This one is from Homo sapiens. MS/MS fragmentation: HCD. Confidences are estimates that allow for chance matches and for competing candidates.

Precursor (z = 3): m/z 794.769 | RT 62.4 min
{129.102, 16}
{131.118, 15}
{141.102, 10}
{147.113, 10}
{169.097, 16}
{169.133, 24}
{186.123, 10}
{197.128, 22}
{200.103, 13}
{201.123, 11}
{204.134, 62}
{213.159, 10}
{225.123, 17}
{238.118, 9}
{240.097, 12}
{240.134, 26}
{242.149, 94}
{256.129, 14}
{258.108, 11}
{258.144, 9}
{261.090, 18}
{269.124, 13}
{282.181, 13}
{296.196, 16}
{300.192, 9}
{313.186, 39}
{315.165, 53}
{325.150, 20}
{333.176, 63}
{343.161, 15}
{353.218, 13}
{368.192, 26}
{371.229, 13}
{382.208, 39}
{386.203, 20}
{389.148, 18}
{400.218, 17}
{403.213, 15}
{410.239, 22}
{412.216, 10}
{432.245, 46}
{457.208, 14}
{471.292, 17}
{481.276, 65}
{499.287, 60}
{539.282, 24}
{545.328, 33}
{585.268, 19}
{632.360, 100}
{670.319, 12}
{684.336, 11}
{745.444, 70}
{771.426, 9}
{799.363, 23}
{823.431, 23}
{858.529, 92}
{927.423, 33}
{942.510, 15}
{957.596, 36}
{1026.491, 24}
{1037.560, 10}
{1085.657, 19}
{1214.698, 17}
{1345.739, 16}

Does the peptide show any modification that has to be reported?
No, there is none to report.

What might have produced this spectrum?
IQASVPASSPVMEQVLLSLVEGK - very high

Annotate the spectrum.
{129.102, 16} [y1-H2O]
{131.118, 15} [unknown]
{141.102, 10} [internal-PA-CO]
{147.113, 10} [y1]
{169.097, 16} [internal-PA]
{169.133, 24} [internal-VP-CO]
{186.123, 10} [y2-H2O]
{197.128, 22} [internal-VP]
{200.103, 13} [internal-QA]
{201.123, 11} [internal-LS]
{204.134, 62} [y2]
{213.159, 10} [internal-VL]
{225.123, 17} [b2-NH3]
{238.118, 9} [internal-PAS-H2O]
{240.097, 12} [internal-EQ-H2O]
{240.134, 26} [internal-ASV-H2O]
{242.149, 94} [b2]
{256.129, 14} [internal-PAS]
{258.108, 11} [internal-EQ]
{258.144, 9} [internal-ASV]
{261.090, 18} [internal-ME]
{269.124, 13} [unknown]
{282.181, 13} [internal-SLV-H2O]
{296.196, 16} [unknown]
{300.192, 9} [internal-SLV]
{313.186, 39} [b3]
{315.165, 53} [y3-H2O]
{325.150, 20} [unknown]
{333.176, 63} [y3]
{343.161, 15} [internal-PASS]
{353.218, 13} [unknown]
{368.192, 26} [unknown]
{371.229, 13} [unknown]
{382.208, 39} [b4-H2O]
{386.203, 20} [internal-QASV]
{389.148, 18} [internal-MEQ]
{400.218, 17} [b4]
{403.213, 15} [unknown]
{410.239, 22} [unknown]
{412.216, 10} [unknown]
{432.245, 46} [y4]
{457.208, 14} [internal-PVME]
{471.292, 17} [a5]
{481.276, 65} [b5-H2O]
{499.287, 60} [b5]
{539.282, 24} [internal-PASSPV]
{545.328, 33} [y5]
{585.268, 19} [internal-PVMEQ]
{632.360, 100} [y6]
{670.319, 12} [unknown]
{684.336, 11} [internal-PVMEQV]
{745.444, 70} [y7]
{771.426, 9} [y14 2+]
{799.363, 23} [unknown]
{823.431, 23} [b9-H2O]
{858.529, 92} [y8]
{927.423, 33} [unknown]
{942.510, 15} [y18 2+]
{957.596, 36} [y9]
{1026.491, 24} [unknown]
{1037.560, 10} [b11]
{1085.657, 19} [y10]
{1214.698, 17} [y11]
{1345.739, 16} [y12]

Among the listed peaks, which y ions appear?
y1, y2, y3, y4, y5, y6, y7, y8, y9, y10, y11, y12, y14 and y18.